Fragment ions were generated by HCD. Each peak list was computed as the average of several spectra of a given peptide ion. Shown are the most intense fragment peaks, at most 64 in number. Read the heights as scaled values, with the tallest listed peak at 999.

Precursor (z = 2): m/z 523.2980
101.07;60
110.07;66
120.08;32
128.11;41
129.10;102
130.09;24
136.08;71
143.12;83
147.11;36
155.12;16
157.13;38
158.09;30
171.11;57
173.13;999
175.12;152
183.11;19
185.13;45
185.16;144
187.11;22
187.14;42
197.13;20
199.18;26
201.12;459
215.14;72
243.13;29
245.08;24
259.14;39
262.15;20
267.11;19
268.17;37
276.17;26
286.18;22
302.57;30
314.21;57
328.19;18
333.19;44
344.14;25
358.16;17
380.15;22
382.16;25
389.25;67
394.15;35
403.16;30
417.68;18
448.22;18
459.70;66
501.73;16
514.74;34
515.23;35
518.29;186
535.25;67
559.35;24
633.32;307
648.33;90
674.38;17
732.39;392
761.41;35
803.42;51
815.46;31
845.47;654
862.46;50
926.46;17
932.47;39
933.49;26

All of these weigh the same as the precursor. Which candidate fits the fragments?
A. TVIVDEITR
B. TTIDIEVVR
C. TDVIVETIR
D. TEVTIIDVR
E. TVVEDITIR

Option A, TVIVDEITR. The matched b and y ions number 9 for A, 1 for B, 3 for C, 1 for D and 4 for E.

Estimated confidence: 99%
Interpreted peaks: y1-NH3 158.09, a2 173.13, y1 175.12, b2-H2O 183.11, internal IT-CO 187.14, internal IT-H2O 197.13, b2 201.12, internal IT 215.14, internal EI 243.13, internal DE 245.08, y2-NH3 259.14, y2 276.17, b3 314.21, internal IVD 328.19, internal VDE 344.14, internal DEI 358.16, y3 389.25, y4 518.29, y5 633.32, y6 732.39, y7 845.47